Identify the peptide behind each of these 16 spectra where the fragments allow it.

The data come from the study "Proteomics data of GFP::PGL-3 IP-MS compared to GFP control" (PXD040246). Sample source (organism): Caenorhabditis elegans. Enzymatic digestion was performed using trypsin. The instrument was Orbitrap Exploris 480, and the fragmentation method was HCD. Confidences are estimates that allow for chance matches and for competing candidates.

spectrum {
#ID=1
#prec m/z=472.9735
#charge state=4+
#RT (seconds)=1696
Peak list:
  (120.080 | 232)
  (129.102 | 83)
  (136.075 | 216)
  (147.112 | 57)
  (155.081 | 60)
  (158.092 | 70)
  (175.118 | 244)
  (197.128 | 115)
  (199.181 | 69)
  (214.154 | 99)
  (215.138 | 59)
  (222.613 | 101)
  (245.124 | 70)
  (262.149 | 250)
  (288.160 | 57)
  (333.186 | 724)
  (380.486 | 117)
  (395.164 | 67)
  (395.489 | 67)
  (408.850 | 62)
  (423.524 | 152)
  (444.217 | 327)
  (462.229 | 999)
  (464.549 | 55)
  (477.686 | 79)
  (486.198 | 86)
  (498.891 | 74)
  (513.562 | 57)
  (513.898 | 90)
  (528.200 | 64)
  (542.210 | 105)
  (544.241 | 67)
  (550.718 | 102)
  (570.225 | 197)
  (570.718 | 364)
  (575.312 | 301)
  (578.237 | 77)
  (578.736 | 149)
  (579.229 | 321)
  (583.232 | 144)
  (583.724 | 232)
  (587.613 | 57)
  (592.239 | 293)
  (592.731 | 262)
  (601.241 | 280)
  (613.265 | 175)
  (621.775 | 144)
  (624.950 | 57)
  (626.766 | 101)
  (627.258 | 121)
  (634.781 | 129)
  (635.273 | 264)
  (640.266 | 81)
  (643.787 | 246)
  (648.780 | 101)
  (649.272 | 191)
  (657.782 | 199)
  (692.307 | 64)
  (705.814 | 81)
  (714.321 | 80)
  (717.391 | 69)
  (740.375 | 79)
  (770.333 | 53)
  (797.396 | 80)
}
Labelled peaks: y1 175.12, y2 262.15, y3 333.19, y4 462.23, y5 575.31, y5 2+ 288.16, b8 2+ 486.20, b9 2+ 550.72, b10 2+ 601.24, b11 2+ 657.78, b12 2+ 714.32, y1-NH3 158.09, y2-NH3 245.12, y4-H2O 444.22, y4-H2O 2+ 222.61, b8-NH3 2+ 477.69, b9-NH3 2+ 542.21, b10-H2O 2+ 592.24, b10-NH3 2+ 592.73, b11-H2O 2+ 648.78, b11-NH3 2+ 649.27, b12-NH3 2+ 705.81, b13-NH3 2+ 770.33, a2 214.15, internal TL-H2O 197.13, internal TL 215.14
Candidates:
* QIEQAPEHETLLEASR, carrying a calcium ion in place of two protons (+37.947 Da) at an undetermined site [90%]
Species: Caenorhabditis elegans

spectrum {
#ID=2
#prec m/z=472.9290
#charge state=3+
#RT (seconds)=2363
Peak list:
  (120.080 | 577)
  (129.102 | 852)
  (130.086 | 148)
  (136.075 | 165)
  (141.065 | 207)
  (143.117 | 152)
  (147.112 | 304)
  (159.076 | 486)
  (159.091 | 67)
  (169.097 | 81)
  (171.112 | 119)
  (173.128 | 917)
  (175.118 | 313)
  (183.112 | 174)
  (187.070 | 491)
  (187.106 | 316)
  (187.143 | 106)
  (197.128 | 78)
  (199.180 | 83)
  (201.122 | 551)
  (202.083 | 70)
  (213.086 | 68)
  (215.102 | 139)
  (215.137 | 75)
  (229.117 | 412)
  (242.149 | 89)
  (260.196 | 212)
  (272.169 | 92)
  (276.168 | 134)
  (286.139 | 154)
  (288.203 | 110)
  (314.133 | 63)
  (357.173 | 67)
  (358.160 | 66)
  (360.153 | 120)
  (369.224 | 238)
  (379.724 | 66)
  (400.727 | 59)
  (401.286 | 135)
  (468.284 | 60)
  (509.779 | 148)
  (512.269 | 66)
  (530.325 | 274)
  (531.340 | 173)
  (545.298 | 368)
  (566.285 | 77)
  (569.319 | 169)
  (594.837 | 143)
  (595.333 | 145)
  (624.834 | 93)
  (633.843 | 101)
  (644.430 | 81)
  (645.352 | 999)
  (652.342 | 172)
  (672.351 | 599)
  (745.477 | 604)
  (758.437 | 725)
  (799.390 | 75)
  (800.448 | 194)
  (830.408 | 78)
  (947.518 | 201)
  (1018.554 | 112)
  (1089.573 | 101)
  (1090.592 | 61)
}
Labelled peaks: y1 147.11, y2 260.20, y5 672.35, y6 800.45, y6 2+ 400.73, y7 947.52, y8 1018.55, y8 2+ 509.78, y9 2+ 545.30, y10 2+ 594.84, y11 2+ 652.34, b2 229.12, y1-H2O 129.10, y1-NH3 130.09, a2 201.12, internal VAA 242.15, internal DVA 286.14, internal DVAA 357.17, F immonium 120.08, y10 2+ isotope 595.33
Candidates:
* LDVAAFKPE(+57.02)ELK [35%]
* LDVAAFKPEE(+57.02)LK [35%]

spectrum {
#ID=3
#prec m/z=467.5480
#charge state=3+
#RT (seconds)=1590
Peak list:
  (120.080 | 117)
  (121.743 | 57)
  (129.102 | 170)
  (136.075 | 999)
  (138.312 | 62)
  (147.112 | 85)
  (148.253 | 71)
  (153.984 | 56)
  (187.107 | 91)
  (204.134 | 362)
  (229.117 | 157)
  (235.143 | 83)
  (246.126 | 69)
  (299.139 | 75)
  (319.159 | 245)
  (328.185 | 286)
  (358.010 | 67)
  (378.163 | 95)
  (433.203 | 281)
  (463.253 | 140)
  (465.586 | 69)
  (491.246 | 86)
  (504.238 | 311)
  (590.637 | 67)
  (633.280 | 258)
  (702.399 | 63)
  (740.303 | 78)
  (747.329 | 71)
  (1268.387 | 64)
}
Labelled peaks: y1 147.11, y2 204.13, y3 319.16, y4 433.20, y5 504.24, y6 633.28, y7 747.33, b2 229.12, b3 328.19, b4 491.25, y1-H2O 129.10, y2-NH3 187.11, a4 463.25, internal DVY 378.16, Y immonium 136.08
Candidates:
* IDVYYNEANN(+0.98)GK [99%]
Precursor error: -2.4 ppm

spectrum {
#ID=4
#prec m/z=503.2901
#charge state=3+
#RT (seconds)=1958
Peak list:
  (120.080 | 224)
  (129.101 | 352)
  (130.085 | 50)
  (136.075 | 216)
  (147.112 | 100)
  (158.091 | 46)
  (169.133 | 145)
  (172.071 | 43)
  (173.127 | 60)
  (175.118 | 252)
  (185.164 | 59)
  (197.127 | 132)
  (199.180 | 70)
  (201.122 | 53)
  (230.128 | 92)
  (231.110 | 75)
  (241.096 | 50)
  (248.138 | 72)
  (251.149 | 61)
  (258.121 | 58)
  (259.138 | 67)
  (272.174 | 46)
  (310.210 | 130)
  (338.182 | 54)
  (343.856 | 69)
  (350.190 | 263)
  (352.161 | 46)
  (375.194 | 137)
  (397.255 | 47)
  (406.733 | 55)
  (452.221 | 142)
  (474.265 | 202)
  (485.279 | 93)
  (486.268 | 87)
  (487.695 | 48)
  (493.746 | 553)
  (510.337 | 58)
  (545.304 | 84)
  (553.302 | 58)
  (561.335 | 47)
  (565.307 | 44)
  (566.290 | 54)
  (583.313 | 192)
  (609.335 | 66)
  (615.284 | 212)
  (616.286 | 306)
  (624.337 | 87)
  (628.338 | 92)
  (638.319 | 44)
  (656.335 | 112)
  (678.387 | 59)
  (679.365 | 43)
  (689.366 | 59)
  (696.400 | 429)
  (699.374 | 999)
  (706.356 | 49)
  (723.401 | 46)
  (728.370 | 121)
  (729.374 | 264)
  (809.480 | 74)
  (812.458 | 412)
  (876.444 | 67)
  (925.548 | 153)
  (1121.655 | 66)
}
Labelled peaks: y1 175.12, y3 375.19, y4 474.27, y5 545.30, y6 628.34, y7 699.37, y7 2+ 350.19, y8 812.46, y8 2+ 406.73, y9 925.55, y11 1121.66, y11 2+ 561.34, b2 172.07, b6 583.31, b7 696.40, b8 809.48, y1-NH3 158.09, b3-H2O 241.10, b6-H2O 565.31, b6-NH3 566.29, b7-H2O 678.39, b7-NH3 679.37, a3 231.11, internal PV-CO 169.13, internal PV 197.13, internal PVL 310.21
Candidates:
* NGSKPVLIAT(-18.01)AVAER [90%]
Precursor error: -2.2 ppm

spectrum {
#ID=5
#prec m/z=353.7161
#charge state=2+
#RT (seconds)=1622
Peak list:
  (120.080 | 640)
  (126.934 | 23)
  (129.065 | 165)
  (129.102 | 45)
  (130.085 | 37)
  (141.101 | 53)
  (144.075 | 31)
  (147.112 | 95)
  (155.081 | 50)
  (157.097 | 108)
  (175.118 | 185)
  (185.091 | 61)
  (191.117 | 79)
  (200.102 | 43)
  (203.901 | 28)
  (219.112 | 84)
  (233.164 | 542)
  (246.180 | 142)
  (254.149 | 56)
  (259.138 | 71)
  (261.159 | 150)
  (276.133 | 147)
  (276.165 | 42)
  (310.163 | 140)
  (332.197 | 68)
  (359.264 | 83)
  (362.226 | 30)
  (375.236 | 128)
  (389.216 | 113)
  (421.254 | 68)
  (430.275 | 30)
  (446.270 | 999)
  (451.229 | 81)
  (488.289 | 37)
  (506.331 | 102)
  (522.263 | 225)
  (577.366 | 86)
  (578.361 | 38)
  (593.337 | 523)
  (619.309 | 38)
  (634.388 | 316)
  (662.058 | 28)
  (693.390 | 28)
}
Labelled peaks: y1 147.11, y2 246.18, y3 359.26, y4 506.33, y5 577.37, y6 634.39, b2 129.07, b3 200.10, y1-H2O 129.10, y1-NH3 130.09, internal GAF 276.13, internal AFL 332.20, internal GAFL 389.22, F immonium 120.08
Candidates:
* AGAFLVK as its M+1 isotope [90%]
Species: Caenorhabditis elegans

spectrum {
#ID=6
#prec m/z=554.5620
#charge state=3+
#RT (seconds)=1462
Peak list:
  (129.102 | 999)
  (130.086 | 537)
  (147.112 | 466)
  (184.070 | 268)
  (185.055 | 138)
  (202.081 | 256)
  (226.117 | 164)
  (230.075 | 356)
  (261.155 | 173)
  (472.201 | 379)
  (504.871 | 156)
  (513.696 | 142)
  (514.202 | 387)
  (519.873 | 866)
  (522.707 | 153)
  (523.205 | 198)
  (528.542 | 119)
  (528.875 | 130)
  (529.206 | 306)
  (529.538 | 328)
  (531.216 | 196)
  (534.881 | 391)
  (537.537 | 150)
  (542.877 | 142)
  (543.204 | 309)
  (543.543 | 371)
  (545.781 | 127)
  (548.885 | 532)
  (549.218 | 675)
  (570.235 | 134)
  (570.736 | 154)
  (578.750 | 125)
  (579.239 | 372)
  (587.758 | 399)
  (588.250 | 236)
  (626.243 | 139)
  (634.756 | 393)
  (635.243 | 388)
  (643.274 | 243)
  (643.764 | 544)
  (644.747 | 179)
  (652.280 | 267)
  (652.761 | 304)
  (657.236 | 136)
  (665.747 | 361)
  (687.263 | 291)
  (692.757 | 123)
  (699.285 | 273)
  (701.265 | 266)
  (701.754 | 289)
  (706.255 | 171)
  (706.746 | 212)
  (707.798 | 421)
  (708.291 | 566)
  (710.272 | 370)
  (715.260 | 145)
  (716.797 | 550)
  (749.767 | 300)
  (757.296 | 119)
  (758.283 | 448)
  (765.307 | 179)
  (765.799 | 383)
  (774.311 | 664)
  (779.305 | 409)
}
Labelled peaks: none
Candidates: unknown

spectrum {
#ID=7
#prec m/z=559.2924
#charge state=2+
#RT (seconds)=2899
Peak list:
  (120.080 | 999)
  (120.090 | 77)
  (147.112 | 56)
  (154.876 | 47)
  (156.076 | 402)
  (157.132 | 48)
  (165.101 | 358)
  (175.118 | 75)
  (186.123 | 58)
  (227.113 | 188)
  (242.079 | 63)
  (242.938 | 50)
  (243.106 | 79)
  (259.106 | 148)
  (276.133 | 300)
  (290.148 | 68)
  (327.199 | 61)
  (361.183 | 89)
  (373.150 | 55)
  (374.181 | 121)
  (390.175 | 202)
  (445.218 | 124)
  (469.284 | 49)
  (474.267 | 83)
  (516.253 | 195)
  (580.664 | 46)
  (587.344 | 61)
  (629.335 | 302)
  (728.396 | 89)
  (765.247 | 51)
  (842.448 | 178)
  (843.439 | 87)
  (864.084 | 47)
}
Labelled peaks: y1 156.08, y2 227.11, y3 374.18, y4 445.22, y5 516.25, y6 629.34, y8 842.45, b2 276.13, b3 390.18, b2-NH3 259.11, b3-NH3 373.15, internal QN 243.11, internal AAF 290.15, internal NVI 327.20, internal AAFA 361.18, F immonium 120.08
Candidates:
* FQNVIAAFAH [99%]
Precursor error: -1.2 ppm | Species: Caenorhabditis elegans

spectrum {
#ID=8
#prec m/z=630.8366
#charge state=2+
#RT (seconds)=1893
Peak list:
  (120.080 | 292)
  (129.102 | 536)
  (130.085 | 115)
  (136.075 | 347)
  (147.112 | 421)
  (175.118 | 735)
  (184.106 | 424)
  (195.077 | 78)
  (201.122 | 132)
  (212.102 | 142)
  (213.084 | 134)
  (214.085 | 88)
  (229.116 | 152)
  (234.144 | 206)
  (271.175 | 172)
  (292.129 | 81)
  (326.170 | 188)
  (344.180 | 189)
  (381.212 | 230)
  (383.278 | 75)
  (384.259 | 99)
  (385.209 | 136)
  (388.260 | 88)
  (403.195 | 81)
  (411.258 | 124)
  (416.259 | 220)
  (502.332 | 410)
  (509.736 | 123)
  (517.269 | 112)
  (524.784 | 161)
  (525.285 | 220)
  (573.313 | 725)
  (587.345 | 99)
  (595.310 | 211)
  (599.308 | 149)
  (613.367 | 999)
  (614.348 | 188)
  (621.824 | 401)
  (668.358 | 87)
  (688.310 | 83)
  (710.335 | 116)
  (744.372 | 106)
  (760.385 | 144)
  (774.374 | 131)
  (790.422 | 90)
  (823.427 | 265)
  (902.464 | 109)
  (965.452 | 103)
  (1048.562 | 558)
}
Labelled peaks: y1 147.11, y2 234.14, y3 381.21, y5 595.31, y6 710.34, y7 823.43, y9 1048.56, y9 2+ 524.78, y10 2+ 573.31, b2 212.10, y1-H2O 129.10, y1-NH3 130.09, b2-NH3 195.08, b3-NH3 292.13, a2 184.11, precursor-NH3 2+ 621.82, internal PKIDVD 668.36, F immonium 120.08, y9 2+ isotope 525.29
Candidates:
* NPPKIDVDFSK as its M+1 isotope [99%]
Species: Caenorhabditis elegans

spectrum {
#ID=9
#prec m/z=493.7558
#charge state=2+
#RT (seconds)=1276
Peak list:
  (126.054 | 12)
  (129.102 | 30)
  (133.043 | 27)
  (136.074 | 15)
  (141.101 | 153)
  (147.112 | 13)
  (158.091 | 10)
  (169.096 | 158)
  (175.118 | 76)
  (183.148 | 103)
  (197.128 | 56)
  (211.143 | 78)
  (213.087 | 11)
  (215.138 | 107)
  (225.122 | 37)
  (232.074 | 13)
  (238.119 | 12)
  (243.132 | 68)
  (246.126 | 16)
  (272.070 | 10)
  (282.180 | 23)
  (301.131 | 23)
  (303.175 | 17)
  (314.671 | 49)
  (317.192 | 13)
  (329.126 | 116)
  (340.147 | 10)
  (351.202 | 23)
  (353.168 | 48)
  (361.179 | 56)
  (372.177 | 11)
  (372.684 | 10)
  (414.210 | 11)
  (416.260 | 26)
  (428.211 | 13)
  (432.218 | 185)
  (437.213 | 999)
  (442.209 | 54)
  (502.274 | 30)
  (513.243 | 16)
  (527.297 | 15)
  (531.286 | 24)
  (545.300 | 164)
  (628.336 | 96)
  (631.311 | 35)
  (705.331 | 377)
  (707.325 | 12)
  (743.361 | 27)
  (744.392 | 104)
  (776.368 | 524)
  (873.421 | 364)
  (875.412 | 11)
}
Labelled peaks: y1 175.12, y2 303.18, y3 416.26, y4 531.29, y5 628.34, y5 2+ 314.67, y6 743.36, b2 243.13, y1-NH3 158.09, b2-H2O 225.12, b3-H2O 340.15, a2 215.14
Candidates:
* ELDPDIQR as its M+1 isotope [90%]
Species: Caenorhabditis elegans

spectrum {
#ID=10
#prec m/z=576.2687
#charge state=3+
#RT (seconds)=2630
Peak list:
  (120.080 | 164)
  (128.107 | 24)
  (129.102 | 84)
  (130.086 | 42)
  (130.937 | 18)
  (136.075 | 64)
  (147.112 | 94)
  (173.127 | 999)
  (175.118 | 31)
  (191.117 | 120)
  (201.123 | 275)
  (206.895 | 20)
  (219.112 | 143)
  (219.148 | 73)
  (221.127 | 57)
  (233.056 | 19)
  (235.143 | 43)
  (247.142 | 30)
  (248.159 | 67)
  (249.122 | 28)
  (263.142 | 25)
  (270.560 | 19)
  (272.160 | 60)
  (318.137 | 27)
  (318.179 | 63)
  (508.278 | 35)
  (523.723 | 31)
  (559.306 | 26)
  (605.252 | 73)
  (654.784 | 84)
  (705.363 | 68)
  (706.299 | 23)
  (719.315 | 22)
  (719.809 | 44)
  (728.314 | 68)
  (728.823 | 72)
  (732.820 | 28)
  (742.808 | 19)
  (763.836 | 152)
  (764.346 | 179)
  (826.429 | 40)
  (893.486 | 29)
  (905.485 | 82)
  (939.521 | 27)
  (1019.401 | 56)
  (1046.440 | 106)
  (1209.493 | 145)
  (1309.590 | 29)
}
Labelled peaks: y1 147.11, y2 248.16, y4 508.28, y9 1046.44, y9 2+ 523.72, y10 1209.49, y10 2+ 605.25, y11 2+ 654.78, y12 2+ 728.31, y13 2+ 763.84, b2 201.12, b3 272.16, y1-H2O 129.10, y1-NH3 130.09, y12-H2O 2+ 719.32, y12-NH3 2+ 719.81, a2 173.13, internal AF-CO 191.12, internal AF 219.11, internal FV-CO 219.15, internal FV 247.14, internal AFV 318.18, F immonium 120.08, Y immonium 136.08, y12 2+ isotope 728.82
Candidates:
* SLAFVYGETDNPYTK with a sodium ion in place of a proton (+21.982 Da) (unlocalised) [90%]
Species: Caenorhabditis elegans

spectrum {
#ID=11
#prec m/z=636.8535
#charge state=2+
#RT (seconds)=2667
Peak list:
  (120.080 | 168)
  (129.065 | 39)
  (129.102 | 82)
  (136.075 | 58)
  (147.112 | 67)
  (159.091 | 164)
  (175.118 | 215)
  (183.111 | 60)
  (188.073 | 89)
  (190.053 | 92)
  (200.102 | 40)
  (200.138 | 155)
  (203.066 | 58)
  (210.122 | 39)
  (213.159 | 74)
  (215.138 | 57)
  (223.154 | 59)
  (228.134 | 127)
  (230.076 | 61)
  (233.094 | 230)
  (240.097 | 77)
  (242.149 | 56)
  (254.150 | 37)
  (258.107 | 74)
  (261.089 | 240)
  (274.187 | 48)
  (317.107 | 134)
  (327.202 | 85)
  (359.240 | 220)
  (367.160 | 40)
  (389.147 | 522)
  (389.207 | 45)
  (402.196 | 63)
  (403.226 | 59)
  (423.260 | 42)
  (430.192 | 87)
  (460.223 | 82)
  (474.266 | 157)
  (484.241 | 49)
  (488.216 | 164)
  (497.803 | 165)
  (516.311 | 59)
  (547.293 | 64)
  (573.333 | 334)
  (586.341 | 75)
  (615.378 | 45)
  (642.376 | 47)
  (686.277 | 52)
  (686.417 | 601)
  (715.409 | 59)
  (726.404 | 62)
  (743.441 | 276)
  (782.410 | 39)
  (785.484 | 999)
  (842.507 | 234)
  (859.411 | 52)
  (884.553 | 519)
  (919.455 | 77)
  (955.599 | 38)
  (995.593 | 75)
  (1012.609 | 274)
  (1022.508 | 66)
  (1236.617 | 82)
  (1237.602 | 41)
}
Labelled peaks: y1 175.12, y2 274.19, y3 403.23, y4 516.31, y5 615.38, y6 743.44, y7 842.51, y8 955.60, b2 203.07, b3 317.11, b4 430.19, y6-NH3 726.40, a4 402.20
Candidates:
* SDNLVQVIEVR as its M+1 isotope [99%]
Species: Caenorhabditis elegans

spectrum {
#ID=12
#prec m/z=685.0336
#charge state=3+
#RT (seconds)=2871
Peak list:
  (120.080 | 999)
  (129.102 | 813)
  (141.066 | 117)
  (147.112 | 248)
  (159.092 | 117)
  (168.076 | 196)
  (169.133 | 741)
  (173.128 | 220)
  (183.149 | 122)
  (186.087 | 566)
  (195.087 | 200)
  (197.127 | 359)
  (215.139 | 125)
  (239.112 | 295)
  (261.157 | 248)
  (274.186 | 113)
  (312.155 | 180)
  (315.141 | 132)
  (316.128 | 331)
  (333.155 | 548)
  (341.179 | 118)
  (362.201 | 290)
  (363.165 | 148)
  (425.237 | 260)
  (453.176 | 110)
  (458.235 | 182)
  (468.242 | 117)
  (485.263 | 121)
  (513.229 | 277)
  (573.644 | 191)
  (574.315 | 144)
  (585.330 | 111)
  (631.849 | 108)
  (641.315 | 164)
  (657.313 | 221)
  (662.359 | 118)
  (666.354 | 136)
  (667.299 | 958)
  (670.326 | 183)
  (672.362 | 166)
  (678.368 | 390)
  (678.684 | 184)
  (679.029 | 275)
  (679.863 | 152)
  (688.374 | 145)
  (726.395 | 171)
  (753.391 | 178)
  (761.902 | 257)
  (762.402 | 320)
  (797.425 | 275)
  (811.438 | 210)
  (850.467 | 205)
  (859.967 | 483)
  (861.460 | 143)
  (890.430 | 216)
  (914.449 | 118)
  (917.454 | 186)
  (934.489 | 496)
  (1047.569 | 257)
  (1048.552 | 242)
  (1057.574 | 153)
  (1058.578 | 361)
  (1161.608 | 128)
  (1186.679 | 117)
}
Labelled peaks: y1 147.11, y2 261.16, y3 362.20, y6 726.40, y7 797.43, y8 934.49, y9 1047.57, y12 2+ 688.37, y13 2+ 761.90, y14 2+ 811.44, y15 2+ 859.97, y15 3+ 573.64, b2 186.09, b3 333.16, y1-H2O 129.10, y8-NH3 917.45, y12-NH3 2+ 679.86, y13-NH3 2+ 753.39, b2-H2O 168.08, b3-H2O 315.14, b3-NH3 316.13, precursor-H2O 3+ 678.37, precursor-NH3 3+ 678.68, internal PV-CO 169.13, internal PV 197.13, internal TL 215.14, internal FNT 363.17, internal PVFN 458.24, F immonium 120.08, y13 2+ isotope 762.40
Candidates:
* QGFPVFNTLIHANHITNK as its M+2 isotope [99%]
Species: Caenorhabditis elegans

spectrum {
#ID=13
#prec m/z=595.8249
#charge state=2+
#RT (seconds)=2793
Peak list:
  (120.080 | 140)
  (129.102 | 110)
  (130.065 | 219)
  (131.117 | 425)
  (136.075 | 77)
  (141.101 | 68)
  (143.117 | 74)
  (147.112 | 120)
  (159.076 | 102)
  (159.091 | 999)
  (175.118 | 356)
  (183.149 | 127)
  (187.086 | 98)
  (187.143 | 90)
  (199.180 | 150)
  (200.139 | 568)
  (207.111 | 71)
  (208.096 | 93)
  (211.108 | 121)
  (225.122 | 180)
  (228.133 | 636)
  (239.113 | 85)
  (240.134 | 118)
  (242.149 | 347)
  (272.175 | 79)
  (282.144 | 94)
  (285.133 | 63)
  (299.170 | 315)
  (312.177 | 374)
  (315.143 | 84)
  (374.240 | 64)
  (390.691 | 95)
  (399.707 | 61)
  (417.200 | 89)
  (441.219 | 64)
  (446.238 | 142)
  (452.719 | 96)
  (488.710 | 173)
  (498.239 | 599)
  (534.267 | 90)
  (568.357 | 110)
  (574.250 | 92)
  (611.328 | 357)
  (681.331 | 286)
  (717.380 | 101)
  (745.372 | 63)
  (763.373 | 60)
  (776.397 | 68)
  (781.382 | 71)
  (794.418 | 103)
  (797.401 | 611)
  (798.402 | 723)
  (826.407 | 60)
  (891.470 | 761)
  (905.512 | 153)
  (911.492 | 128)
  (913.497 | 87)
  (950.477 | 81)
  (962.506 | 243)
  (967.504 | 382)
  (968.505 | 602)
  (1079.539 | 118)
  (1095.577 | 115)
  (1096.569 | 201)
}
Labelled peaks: y1 147.11, y4 374.24, y5 534.27, y6 681.33, y7 794.42, y8 891.47, y8 2+ 446.24, y9 962.51, b2 228.13, b3 299.17, y1-H2O 129.10, b2-NH3 211.11, b3-NH3 282.14, a2 200.14, F immonium 120.08
Candidates:
* NLAPIFC(+57.02)GGLK as its M+1 isotope [99%]
Species: Caenorhabditis elegans

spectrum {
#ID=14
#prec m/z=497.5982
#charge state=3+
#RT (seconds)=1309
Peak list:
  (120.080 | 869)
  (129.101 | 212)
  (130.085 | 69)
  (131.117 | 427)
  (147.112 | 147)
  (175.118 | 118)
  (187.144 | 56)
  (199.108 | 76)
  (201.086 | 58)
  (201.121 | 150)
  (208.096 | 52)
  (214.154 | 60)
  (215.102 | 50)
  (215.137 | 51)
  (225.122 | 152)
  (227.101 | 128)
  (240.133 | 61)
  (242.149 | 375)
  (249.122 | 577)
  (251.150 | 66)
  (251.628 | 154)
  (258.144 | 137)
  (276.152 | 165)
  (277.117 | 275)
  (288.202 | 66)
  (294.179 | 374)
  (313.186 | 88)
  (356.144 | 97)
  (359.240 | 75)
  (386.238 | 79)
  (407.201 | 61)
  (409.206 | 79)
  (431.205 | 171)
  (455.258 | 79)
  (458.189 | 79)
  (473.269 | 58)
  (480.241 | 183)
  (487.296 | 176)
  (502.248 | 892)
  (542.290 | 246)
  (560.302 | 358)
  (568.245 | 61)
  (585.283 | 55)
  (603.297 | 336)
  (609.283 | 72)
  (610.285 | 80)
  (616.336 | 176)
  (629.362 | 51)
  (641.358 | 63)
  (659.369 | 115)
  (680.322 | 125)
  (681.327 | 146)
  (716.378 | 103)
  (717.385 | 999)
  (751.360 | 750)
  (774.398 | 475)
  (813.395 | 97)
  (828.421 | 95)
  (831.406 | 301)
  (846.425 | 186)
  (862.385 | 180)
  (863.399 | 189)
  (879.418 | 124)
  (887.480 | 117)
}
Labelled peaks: y1 147.11, y2 276.15, y4 502.25, y4 2+ 251.63, y5 603.30, y6 716.38, y7 831.41, b4 386.24, b5 473.27, b6 560.30, b7 659.37, b8 774.40, b9 887.48, y1-H2O 129.10, y1-NH3 130.09, y2-H2O 258.14, y5-H2O 585.28, y7-H2O 813.40, y7-H2O 2+ 407.20, b5-H2O 455.26, b6-H2O 542.29, b7-H2O 641.36, internal PEE 356.14, y6 isotope 717.39
Candidates:
* KGTVSSVDLTPEEK as its M+1 isotope [99%]
Species: Caenorhabditis elegans

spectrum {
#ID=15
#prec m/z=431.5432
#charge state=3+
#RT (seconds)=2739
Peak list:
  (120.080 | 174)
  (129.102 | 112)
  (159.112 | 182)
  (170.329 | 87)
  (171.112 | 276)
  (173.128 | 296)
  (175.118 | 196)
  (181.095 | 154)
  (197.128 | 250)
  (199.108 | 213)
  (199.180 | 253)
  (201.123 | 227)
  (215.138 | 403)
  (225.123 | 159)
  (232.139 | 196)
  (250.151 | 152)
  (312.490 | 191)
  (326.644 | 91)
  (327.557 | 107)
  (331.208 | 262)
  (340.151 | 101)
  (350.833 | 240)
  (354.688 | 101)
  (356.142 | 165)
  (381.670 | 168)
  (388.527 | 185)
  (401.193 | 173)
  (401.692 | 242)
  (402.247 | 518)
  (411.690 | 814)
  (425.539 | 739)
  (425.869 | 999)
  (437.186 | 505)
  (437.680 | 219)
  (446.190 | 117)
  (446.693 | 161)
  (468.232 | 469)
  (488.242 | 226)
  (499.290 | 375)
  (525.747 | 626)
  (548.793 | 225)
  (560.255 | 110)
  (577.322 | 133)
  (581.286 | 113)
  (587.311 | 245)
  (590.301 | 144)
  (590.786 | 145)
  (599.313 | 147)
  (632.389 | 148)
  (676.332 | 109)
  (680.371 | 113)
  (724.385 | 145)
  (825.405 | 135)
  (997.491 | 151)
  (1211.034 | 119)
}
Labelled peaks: y1 175.12, y2 232.14, y3 331.21, y4 402.25, y6 2+ 326.64, y8 2+ 411.69, y9 2+ 468.23, y9 3+ 312.49, y10 2+ 525.75, y10 3+ 350.83, y11 3+ 388.53, b2-H2O 225.12, b3-H2O 340.15, a2 215.14, precursor-H2O 3+ 425.54, precursor-NH3 3+ 425.87, internal IG 171.11
Candidates:
* EIDIGIPDAVGR plus a calcium ion in place of two protons (+37.947 Da), site not determined [85%]

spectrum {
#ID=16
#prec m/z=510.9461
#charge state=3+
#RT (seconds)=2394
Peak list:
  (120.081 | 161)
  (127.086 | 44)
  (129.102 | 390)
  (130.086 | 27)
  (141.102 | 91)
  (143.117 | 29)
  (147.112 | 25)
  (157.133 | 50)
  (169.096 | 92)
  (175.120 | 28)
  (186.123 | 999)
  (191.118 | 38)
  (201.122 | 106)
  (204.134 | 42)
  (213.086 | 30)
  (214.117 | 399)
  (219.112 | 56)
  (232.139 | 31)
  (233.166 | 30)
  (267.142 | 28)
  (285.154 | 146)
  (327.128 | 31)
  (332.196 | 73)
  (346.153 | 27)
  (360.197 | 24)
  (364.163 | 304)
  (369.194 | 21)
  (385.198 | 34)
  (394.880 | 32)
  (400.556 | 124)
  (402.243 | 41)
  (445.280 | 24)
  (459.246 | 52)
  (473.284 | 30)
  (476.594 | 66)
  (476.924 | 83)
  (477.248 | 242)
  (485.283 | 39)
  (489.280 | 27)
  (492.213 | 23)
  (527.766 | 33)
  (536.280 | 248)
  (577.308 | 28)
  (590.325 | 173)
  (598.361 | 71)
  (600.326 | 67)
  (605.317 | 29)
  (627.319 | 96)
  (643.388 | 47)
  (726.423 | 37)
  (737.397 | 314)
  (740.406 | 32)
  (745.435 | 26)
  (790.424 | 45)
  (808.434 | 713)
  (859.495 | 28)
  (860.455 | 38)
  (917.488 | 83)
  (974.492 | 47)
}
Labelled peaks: y1 175.12, y2 232.14, y3 360.20, y4 473.28, y6 643.39, y7 790.42, b4 385.20, b6 627.32, b7 740.41, y7-CH4SO 726.42, b11-NH3 2+ 577.31, precursor-CH4SO 3+ 489.28
Candidates:
* RGGNLEIM(+15.99)GLLQGR as its M+1 isotope [85%]
Species: Caenorhabditis elegans